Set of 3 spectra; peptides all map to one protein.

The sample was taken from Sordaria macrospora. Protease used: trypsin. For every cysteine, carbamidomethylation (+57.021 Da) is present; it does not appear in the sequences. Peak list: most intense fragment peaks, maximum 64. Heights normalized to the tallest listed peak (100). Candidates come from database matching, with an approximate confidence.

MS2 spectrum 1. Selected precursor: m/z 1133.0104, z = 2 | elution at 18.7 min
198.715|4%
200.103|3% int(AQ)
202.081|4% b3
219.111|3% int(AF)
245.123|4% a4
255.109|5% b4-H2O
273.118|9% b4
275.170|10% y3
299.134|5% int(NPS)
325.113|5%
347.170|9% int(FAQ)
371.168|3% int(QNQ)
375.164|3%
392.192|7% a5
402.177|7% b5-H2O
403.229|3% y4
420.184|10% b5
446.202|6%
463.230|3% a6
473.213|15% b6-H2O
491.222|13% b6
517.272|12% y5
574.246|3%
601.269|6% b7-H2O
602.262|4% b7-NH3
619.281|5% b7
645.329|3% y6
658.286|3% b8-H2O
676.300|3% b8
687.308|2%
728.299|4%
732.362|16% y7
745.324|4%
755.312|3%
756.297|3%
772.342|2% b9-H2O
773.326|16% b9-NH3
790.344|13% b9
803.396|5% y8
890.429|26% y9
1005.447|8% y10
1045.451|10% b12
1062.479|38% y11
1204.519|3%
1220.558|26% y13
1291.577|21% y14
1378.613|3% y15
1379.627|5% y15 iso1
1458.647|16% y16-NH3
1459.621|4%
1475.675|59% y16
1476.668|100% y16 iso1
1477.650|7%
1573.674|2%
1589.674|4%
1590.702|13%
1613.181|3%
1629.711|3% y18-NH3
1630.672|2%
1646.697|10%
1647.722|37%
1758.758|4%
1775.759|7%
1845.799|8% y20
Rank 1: SGGAFAQGNPSASAGDSASQNQGAK
Estimated probability: 99%

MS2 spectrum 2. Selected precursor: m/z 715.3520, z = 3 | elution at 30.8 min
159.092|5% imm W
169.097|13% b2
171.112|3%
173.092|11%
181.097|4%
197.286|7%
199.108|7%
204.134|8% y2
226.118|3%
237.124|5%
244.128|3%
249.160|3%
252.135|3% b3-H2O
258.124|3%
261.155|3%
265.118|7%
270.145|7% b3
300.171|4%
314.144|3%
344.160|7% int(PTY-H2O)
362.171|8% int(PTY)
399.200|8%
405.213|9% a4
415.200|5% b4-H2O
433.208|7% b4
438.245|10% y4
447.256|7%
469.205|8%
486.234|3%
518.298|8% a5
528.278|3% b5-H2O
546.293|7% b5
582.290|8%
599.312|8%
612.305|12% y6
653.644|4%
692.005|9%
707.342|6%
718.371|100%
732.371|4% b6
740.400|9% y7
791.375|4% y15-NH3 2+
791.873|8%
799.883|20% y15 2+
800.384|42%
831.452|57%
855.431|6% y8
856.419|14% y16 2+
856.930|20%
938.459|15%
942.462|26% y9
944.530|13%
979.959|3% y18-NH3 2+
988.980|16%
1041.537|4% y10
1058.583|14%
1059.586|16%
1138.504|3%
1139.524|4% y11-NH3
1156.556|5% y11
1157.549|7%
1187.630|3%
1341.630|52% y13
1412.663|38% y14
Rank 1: APTYIWAGQDVSDKSSPHGK
Estimated probability: 99%
Another precursor seems to contribute: TAAQNIIPSSTGAAK, charge 2, m/z 715.38; its peaks: b2 173.092, b3 244.128, y5 447.256, b6 599.312, y8 718.371, y9 831.452, y11 1058.583

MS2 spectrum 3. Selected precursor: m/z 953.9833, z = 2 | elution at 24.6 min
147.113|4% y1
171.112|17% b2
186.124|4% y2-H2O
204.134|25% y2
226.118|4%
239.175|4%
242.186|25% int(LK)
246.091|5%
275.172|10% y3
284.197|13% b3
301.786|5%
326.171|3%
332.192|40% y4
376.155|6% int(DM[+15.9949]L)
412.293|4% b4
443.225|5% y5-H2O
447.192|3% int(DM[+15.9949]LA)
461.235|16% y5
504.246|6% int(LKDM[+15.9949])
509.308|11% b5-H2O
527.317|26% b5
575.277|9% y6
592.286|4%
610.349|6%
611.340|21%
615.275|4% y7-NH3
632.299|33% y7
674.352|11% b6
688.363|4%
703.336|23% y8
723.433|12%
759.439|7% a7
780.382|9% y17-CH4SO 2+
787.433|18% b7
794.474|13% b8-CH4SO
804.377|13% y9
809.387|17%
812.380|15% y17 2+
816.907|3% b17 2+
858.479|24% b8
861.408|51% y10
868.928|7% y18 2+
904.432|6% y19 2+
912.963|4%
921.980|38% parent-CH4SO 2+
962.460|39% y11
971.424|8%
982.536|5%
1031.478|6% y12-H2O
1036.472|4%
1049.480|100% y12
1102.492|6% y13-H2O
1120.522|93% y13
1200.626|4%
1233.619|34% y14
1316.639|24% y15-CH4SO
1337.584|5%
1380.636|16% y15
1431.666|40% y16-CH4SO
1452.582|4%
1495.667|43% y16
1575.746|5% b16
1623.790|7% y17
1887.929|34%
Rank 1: VALKDM[+15.9949]LASTGTAGNEGAGK
Estimated probability: 99%

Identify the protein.
Uncharacterized protein (SMACR_06294, A0A8S9A3K9).

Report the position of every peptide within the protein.
SGGAFAQGNPSASAGDSASQNQGAK (32-56), APTYIWAGQDVSDKSSPHGK (81-100), VALKDMLASTGTAGNEGAGK (128-147).

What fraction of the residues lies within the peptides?
65 of its 174 residues (37%).